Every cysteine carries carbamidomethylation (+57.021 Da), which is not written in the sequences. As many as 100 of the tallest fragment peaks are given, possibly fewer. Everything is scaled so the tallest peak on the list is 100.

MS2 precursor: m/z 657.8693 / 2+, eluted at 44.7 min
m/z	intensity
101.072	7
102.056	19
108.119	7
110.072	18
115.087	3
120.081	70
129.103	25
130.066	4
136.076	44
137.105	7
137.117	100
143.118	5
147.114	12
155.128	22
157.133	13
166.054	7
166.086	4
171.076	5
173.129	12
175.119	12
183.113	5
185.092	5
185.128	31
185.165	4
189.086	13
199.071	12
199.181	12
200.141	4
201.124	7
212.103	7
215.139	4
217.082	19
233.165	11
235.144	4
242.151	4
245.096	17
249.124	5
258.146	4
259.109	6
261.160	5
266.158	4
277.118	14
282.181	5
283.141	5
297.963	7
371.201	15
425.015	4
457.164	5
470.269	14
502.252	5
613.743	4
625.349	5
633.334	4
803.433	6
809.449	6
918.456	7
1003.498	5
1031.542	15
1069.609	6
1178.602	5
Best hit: K[+8.0142]FLDGIYVSEK[+8.0142] (very strong, 99%)
Mods: a heavy SILAC label on K1 and a heavy SILAC label on K11
Chemical formula: C49[13C]12H95N9[15N]4O18
Matched intensity: 45%
Bond coverage: 8 of 10
Protein: Large ribosomal subunit protein uL6 (RPL9, P32969)
Protein positions: 174-184
Neutral mass: 1313.724 Da
Assignments: 102.06 E immonium, 120.08 F immonium, 136.08 Y immonium, 137.12 y1-H2O, 155.13 y1, 266.16 y2-H2O, 371.20 y3, 470.27 y4, 633.33 y5, 803.43 y7, 918.46 y8, 1031.54 y9, 1178.60 y10

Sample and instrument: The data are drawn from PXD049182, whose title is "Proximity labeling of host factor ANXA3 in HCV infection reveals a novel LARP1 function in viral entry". Sample conditions: organism: Homo sapiens; hepatitis C virus; strain: Huh7.5; material: cell lysate streptavidin pull-down; extract: biotinylated proteins, streptavidin enrichment, in-gel trypsin digest. Digestion protease: trypsin. MS2 spectra: HCD, acquired on Q Exactive.